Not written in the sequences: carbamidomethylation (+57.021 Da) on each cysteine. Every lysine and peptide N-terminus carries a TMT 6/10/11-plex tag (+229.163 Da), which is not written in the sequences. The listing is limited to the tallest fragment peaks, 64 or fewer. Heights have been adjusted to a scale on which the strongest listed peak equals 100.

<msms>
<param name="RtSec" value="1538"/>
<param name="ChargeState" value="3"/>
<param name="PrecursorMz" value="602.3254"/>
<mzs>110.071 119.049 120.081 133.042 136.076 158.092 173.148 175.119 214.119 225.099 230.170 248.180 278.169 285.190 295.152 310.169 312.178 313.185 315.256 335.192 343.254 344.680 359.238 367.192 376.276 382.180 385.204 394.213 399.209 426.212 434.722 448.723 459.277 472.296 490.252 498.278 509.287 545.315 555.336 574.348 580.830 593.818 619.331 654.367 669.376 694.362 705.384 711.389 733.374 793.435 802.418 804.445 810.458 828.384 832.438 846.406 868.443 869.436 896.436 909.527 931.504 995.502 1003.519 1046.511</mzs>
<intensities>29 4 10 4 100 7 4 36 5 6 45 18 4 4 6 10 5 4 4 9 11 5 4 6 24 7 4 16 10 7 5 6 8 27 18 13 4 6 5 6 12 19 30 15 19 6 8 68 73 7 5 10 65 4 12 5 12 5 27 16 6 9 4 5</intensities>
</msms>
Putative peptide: LEM(ox)NYVVGGVVSHR
Confidence: secure, 99%
Modified residues: oxidation on M3
Formula: C76[13C]4H130N21[15N]O23S
Mass error: +2.2 ppm
Matched intensity: 75%
Protein: Fibulin-1 (FBLN1, P23142)
Species: Homo sapiens
Precursor neutral mass: 1803.954 Da
Order taken from the database: G9-V10
Peak identities: y1+ 175.119 | y2+ 312.178 | y3+ 399.209 | y4+ 498.278 | y6+ 654.367 | y7+ 711.389 | y8+ 810.458 | y9+ 909.527 | y11++ 593.818 | b1+ 343.254 | b2+ 472.296 | b3+ 619.331 | b4+ 733.374 | b5+ 896.436 | b6+ 995.502 | y1-NH3+ 158.092 | y2-NH3+ 295.152 | y3-NH3+ 382.180 | y7-NH3+ 694.362 | y8-NH3+ 793.435 | b3-CH4SO+ 555.336 | b4-CH4SO+ 669.376 | b5-CH4SO+ 832.438 | b6-CH4SO+ 931.504 | a1+ 315.256 | a4+ 705.384 | a5+ 868.443 | int. VGG 214.119 | int. SH 225.099 | int. VVGG 313.185 | immonium H 110.071 | immonium Y 136.076 | cleaved tag 230.170

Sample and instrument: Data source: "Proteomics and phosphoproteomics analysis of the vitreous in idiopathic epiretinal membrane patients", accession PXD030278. Sample origin: Homo sapiens. The study characterizes the vitreous proteome and phosphoproteome of patients with idiopathic epiretinal membrane, compared with patients with idiopathic macular hole as controls, to find fibrosis-related biomarkers and therapeutic targets. Samples were TMT-labelled and pooled, with parallel reaction monitoring used for verification. Recorded for this sample: material: vitreous humor. Digestion of the proteins employed trypsin. Acquired on Orbitrap Exploris 480 with HCD.